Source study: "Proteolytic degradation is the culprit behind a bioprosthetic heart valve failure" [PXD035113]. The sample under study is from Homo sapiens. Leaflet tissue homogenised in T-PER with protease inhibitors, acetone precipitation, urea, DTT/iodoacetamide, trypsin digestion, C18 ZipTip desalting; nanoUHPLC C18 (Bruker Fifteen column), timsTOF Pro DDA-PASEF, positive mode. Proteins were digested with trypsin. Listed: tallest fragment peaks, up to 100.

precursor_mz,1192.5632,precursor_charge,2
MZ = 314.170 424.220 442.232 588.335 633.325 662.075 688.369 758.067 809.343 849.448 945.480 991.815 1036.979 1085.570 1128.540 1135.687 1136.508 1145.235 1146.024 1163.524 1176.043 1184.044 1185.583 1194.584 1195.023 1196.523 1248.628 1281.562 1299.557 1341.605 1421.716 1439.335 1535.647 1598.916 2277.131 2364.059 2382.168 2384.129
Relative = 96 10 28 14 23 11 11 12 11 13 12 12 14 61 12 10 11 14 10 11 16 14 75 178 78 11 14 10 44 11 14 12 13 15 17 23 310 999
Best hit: IASFSQNC[Carbamidomethyl]DIYPGKDFVQPPT, 90%
Molecular formula: C107H158N26O34S
Matched intensity: 58%
Bond coverage: 5 of 20
Source protein: Kininogen-1 (KNG1, P01042)
Organism: Homo sapiens
Observed mass: 2383.112 Da
Stretches of unproven order: I1-I10, P12-D15, F16-V17, P19-T21
Annotation:
2384.13  prec
314.17  y3
1085.57  y10
1299.56  b11
442.23  y4
1248.63  y11
1184.04  prec-NH3(2+)
1136.51  b10
688.37  y6
424.22  y4-H2O
1281.56  b11-H2O